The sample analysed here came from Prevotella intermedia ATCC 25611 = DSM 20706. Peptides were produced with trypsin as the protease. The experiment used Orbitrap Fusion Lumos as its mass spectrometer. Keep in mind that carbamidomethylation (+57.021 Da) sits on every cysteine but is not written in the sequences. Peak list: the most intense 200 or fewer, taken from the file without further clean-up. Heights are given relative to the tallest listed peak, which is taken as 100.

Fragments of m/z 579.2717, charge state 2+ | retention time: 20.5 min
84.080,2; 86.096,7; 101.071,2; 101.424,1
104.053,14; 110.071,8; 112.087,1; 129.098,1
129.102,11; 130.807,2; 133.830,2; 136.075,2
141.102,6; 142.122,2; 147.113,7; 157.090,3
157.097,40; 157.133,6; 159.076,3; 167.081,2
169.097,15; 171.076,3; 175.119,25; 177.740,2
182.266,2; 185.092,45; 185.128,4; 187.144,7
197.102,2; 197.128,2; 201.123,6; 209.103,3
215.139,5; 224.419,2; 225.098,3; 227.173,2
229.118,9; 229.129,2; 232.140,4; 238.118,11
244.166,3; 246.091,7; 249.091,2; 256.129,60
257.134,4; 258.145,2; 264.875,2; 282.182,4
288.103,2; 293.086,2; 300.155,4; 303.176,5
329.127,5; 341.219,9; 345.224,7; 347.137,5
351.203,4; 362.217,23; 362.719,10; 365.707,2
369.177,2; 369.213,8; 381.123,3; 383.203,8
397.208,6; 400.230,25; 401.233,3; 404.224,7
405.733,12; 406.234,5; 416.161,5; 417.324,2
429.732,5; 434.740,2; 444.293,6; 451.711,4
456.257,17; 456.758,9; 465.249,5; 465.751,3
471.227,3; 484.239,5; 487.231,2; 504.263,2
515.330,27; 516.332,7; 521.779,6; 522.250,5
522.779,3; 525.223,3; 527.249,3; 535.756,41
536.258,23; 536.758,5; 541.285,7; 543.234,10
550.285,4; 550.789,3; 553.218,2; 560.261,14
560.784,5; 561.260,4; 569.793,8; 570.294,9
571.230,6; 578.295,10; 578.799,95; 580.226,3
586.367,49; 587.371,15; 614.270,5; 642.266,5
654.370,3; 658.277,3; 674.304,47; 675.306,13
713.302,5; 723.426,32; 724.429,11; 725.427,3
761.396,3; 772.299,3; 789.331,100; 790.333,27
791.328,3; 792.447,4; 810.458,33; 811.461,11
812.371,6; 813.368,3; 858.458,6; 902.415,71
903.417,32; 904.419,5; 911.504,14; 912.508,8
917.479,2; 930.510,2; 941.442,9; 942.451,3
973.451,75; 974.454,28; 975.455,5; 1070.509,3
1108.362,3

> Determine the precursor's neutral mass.
It comes to 1156.529 Da, via (m/z − 1.00728) × 2.

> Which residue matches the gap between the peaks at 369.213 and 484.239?
With a residue mass of 115.027, aspartate (D) matches the gap of 115.026.

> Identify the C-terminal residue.
Arginine, written R.

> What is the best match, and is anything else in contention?
SPALDNCPQR
Probability: 0.99

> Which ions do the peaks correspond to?
  86.10 imm L/I
  101.07 imm Q
  112.09 imm R-NH3
  141.10 internal PA-CO
  157.10 a2
  157.13 internal AL-CO
  167.08 b2-H2O
  169.10 internal PA
  175.12 y1
  185.09 b2
  185.13 internal AL
  201.12 internal LD-CO
  229.12 internal LD
  238.12 b3-H2O
  256.13 b3
  257.13 b3 13C
  282.18 internal PAL
  300.16 internal ALD
  303.18 y2
  341.22 a4
  351.20 b4-H2O
  369.21 b4
  383.20 y3-NH3
  397.21 internal PALD
  400.23 y3
  401.23 y3 13C
  451.71 y7++
  484.24 b5
  487.23 y8++
  535.76 y9++
  536.26 y9++ 13C
  536.76 y9++ 13C2
  543.23 y4-NH3
  560.26 y4
  561.26 y4 13C
  674.30 y5
  675.31 y5 13C
  772.30 y6-NH3
  789.33 y6
  790.33 y6 13C
  902.42 y7
  903.42 y7 13C
  904.42 y7 13C2
  973.45 y8
  974.45 y8 13C
  975.46 y8 13C2
  1070.51 y9
Probable co-eluting peptide: GGMTSHAAVVAR, 2+, precursor 578.80. Ions: b3 246.09, y3 345.22, b4 347.14, y4 444.29, y5 515.33, b6 571.23, y6 586.37, b7 642.27, b8 713.30, y7 723.43, y8 810.46, b9 812.37, y9 911.50